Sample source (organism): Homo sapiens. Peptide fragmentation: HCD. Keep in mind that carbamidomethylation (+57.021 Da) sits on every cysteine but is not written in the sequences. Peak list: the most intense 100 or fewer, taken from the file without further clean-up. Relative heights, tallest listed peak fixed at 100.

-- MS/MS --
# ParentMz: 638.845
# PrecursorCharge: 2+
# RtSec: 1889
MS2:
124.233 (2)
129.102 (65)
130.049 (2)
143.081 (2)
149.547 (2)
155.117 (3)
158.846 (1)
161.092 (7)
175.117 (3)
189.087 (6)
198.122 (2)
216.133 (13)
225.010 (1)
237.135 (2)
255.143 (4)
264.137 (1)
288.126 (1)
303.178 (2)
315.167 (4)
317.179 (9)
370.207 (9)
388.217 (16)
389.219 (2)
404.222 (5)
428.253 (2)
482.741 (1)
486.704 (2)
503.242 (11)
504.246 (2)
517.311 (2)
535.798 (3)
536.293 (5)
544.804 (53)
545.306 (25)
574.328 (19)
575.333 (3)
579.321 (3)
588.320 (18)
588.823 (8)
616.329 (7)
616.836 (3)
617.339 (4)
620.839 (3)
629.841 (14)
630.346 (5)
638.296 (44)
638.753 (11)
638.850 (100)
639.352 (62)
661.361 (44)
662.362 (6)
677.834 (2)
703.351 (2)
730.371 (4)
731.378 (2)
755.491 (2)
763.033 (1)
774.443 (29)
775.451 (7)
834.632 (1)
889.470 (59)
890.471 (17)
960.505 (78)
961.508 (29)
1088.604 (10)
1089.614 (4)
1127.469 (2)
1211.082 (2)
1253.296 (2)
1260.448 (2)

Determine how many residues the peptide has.
13 residues long.

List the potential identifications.
* TSKADLSGITGAR, probability 99%

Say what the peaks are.
y1 175.117
y3 303.178
y4 404.222
y5 517.311
y6 574.328
y7 661.361
y8 774.443
y9 889.470
y10 960.505
y11 1088.604
y11++ 544.804
y12++ 588.320
b2 189.087
b3 317.179
b4 388.217
b5 503.242
b6 616.329
b7 703.351
y11-H2O++ 535.798
y11-NH3++ 536.293
y12-H2O++ 579.321
b4-H2O 370.207
a2 161.092
p-H2O++ 629.841
int SK-H2O 198.122
int SK 216.133
int KAD 315.167
b4 M+1 389.219
b5 M+1 504.246
y11++ M+1 545.306
y6 M+1 575.333
y12++ M+1 588.823
p-H2O++ M+1 630.346
y7 M+1 662.362
y8 M+1 775.451
y9 M+1 890.471
y10 M+1 961.508
y11 M+1 1089.614

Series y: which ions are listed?
y1, y3, y4, y5, y6, y7, y8, y9, y10, y11 and y12.

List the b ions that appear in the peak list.
b2, b3, b4, b5, b6 and b7.